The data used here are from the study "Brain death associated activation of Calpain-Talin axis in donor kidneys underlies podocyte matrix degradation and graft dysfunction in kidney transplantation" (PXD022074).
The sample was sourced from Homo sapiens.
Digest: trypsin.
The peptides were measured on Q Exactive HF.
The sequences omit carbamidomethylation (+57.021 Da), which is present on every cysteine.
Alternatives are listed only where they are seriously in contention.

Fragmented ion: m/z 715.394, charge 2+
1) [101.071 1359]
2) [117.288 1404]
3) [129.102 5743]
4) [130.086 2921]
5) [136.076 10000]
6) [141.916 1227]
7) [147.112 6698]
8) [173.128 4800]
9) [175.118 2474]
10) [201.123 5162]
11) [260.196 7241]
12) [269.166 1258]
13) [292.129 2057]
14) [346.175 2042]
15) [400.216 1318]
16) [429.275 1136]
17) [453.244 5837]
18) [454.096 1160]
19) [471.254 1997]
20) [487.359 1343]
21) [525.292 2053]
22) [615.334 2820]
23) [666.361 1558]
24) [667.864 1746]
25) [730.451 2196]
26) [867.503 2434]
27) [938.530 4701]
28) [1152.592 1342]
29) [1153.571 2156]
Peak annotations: 147.112 [y1+ +K]; 260.196 [y2+ +I]; 487.359 [y4+ +KV]; 867.503 [y7+ +HQD]; 938.530 [y8+ +A]; 615.334 [y10++ +YQ]; 201.123 [b2+ +VT]; 129.102 [y1-H2O+]; 130.086 [y1-NH3+]; 525.292 [y9-NH3++]; 346.175 [b3-H2O+]; 173.128 [a2+]; 292.129 [int. YQ]; 471.254 [int. QDKV]; 101.071 [imm. Q]; 136.076 [imm. Y]
Match: VTYQAHQDKVIK [99%]
Modified residues: none | Share of listed intensity explained: 72% | Bond coverage: 6 of 11 | Species: Homo sapiens | Stretches of unproven order: V1-T2, Y3-Q4, H6-D8, K9-V10